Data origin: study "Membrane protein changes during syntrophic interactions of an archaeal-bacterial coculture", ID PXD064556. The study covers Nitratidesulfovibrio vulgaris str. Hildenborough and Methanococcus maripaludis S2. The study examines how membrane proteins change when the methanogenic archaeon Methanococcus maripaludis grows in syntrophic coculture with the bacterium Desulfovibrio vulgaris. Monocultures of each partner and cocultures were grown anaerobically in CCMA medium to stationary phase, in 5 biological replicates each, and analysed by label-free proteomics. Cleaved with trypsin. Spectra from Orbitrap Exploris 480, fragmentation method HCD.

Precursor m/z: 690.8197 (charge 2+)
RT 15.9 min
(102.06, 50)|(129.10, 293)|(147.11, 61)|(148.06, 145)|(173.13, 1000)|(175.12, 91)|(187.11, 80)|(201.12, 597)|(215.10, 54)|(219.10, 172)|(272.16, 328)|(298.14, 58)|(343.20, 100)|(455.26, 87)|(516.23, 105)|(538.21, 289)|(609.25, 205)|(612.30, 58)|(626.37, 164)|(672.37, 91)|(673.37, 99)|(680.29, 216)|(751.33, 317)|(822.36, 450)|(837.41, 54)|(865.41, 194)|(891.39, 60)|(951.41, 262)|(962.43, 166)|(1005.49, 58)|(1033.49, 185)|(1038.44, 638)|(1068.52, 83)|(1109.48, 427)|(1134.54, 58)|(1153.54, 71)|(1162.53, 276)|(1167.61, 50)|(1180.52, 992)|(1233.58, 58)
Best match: none found